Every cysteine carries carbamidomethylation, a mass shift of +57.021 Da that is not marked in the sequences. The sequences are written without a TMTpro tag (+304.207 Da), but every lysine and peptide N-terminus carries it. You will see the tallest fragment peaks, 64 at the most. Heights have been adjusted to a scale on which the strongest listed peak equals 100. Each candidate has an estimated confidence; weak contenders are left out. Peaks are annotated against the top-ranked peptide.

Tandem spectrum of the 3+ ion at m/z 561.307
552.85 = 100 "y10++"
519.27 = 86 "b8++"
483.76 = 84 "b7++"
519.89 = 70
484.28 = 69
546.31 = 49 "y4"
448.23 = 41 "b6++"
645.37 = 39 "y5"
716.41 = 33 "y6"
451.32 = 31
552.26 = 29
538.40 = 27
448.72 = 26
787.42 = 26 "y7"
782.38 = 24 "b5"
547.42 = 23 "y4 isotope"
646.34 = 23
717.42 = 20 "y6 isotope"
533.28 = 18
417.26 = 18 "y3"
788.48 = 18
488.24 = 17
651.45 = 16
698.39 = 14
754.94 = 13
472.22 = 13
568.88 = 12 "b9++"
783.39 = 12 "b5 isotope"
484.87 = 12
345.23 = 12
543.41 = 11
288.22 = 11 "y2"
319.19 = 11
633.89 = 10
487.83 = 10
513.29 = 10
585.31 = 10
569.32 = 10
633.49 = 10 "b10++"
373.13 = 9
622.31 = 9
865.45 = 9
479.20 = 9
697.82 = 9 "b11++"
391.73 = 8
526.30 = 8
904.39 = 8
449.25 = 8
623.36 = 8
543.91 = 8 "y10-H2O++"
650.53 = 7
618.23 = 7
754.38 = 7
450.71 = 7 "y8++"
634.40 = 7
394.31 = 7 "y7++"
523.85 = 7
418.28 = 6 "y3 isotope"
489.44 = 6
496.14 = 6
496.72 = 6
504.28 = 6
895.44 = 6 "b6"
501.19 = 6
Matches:
  SADGFLAAVEELR [secure, 99%]
Elemental formula: C68[13C]7H121N17[15N]2O24 | Share of listed intensity explained: 50% | Backbone bonds with an ion: 8 of 12 | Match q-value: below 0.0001 | Protein: Putative gas vesicle synthesis protein (KY5_6847, A0A291QK97) | Location: 205-217 | Taxon: Streptomyces formicae | Neutral mass: 1680.899 Da | Order not shown by the fragments: S1-D3, G4-F5, L12-R13

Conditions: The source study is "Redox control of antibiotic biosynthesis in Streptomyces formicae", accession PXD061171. Sample origin: Streptomyces formicae. Sample details: material: whole-cell biomass; medium: SFM agar; time: 5 days growth. The proteins underwent trypsin digestion. Spectra were recorded on Orbitrap Eclipse using CID fragmentation. Fragments were measured at unit resolution, so match them within 0.5 m/z.